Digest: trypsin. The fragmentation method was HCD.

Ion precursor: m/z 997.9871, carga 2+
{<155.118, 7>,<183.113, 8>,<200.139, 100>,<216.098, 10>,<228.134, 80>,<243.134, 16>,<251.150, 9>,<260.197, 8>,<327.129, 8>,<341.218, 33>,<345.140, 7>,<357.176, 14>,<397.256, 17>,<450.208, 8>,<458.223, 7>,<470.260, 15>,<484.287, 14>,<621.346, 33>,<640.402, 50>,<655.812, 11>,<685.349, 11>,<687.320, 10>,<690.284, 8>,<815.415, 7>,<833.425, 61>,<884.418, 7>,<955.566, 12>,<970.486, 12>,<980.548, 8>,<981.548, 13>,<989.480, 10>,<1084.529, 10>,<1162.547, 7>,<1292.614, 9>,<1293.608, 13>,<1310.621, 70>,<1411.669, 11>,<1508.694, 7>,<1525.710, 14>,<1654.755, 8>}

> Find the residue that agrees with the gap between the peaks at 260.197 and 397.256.
The peaks are 137.059 apart, matching histidine (H) with residue mass 137.059.

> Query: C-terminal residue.
Lysine, written K.

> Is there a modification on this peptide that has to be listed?
No modification to report.

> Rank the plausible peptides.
{"NILENTPENHPDHSHLK": 0.99}

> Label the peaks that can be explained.
200.139 a2
228.134 b2
1310.621 y11
833.425 y7
621.346 y5
341.218 b3
397.256 y3
243.134 internal-LE
470.260 b4
357.176 internal-LEN
1525.710 y13
484.287 y4
1293.608 y11-18 M+1
970.486 y8
685.349 b6
1411.669 y12
655.812 y11^2
989.480 precursor-17^2
687.320 internal-PDHSHL
1084.529 y9
216.098 internal-NT
1292.614 y11-18
251.150 internal-HL
1654.755 y14
260.197 y2
327.129 internal-ENT-18
690.284 internal-PENHPD
815.415 y7-18
458.223 internal-LENT
345.140 internal-ENT
884.418 y15^2
1508.694 y13-17
1162.547 b10